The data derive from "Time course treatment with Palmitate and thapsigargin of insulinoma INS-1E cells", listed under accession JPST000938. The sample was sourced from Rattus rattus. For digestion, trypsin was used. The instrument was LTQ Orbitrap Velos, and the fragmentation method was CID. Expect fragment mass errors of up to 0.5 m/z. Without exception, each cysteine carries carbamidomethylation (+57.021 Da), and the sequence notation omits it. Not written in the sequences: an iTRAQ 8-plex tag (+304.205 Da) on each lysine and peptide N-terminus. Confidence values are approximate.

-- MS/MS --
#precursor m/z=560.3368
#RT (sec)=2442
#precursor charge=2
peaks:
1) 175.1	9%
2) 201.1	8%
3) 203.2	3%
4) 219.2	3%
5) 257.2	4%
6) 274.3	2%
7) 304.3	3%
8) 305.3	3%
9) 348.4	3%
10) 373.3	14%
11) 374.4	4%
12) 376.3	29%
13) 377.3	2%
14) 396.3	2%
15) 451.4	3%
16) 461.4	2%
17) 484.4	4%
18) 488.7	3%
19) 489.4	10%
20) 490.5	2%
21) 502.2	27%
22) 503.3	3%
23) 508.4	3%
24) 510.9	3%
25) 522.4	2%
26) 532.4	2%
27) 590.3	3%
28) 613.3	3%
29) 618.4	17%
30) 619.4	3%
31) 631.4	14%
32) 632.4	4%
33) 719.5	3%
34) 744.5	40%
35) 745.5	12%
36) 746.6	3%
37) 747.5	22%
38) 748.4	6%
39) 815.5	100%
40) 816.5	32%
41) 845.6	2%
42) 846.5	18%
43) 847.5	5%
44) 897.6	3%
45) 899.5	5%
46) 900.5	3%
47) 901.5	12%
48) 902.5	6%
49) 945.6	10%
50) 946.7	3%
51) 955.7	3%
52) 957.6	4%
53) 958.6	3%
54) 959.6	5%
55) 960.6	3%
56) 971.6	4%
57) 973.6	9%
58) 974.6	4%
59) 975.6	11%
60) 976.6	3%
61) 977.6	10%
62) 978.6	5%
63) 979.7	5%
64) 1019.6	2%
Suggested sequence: ALEEVVR (very high)
Formula: C42[13C]7H86N13[15N]O15 | Matched intensity: 50% | Bonds covered: 6 of 6 | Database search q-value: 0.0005 | Order not fixed by the main ion series: none
Peak annotations: 744.5 -> y6, 376.3 -> b1, 502.2 -> y4, 747.5 -> b4, 846.5 -> b5, 618.4 -> b3, 373.3 -> y3, 631.4 -> y5, 745.5 -> y6 isotope, 489.4 -> b2, 945.6 -> b6, 175.1 -> y1, 748.4 -> b4 isotope, 847.5 -> b5 isotope, 257.2 -> y2-NH3, 374.4 -> y3 isotope, 484.4 -> y4-H2O, 632.4 -> y5 isotope, 946.7 -> b6 isotope, 348.4 -> a1, 503.3 -> y4 isotope, 613.3 -> y5-H2O, 590.3 -> a3, 619.4 -> b3 isotope, 719.5 -> a4, 490.5 -> b2 isotope, 377.3 -> b1 isotope, 274.3 -> y2, 461.4 -> a2